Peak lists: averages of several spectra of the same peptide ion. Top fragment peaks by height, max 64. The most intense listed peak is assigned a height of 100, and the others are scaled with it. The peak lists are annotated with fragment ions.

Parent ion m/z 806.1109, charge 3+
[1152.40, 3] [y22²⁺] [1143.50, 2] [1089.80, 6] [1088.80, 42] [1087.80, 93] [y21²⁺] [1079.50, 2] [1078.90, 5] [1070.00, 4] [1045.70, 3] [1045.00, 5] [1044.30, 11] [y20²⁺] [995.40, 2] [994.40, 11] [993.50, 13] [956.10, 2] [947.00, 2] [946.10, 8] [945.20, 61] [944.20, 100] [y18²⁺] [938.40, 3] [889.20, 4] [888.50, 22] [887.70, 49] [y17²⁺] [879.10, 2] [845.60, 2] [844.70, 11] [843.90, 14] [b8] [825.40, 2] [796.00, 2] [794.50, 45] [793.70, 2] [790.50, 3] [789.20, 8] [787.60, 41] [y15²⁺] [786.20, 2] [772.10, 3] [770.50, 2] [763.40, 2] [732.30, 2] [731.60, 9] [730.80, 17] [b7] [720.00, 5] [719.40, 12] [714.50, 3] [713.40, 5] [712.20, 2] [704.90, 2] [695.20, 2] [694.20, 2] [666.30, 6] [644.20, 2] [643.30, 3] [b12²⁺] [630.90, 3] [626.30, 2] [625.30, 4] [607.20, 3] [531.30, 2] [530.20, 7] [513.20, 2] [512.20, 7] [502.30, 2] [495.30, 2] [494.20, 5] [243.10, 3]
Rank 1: LESTVLSILEAQASTLVGEKAEK
How sure: very strong
Modified residues: none
Share of listed intensity explained: 47%
Bonds covered: 8 of 22
From protein: Protein piccolo (Pclo, Q9JKS6)
Protein's organism: Rattus norvegicus
Order taken from the database: T4-V5, L9-Q12, A13-K23

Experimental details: Source organism: Rattus norvegicus. The fragmentation method was CID. Fragment m/z values are accurate only to about 0.5.